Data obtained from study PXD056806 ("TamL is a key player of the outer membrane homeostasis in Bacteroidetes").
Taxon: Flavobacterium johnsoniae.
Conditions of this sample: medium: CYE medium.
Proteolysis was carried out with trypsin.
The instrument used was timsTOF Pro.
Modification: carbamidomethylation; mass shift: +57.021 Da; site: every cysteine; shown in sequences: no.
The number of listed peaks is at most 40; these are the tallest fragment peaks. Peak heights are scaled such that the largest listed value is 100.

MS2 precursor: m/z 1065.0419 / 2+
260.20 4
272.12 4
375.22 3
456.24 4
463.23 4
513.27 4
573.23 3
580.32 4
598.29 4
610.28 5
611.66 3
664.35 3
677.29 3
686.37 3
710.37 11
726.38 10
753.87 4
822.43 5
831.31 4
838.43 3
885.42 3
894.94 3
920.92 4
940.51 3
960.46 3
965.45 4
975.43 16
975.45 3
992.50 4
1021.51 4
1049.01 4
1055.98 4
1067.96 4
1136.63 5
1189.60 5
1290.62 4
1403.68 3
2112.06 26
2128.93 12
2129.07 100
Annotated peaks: {"2129.07": "precursor", "975.43": "y8", "726.38": "b7", "610.28": "b6-NH3", "1136.63": "b11-H2O", "822.43": "b8-NH3", "456.24": "b4", "513.27": "b5", "1290.62": "y11", "260.20": "y2", "940.51": "b9", "1403.68": "y12", "375.22": "y3"}
Best candidate: VIENGNVITTIQEDNNDIK, probability 0.90
PTMs: none
Monoisotopic mass: 2128.0648 Da
Precursor mass error: +2.1 ppm
Matched intensity: 55%
Species: Flavobacterium johnsoniae
Neutral mass: 2128.069 Da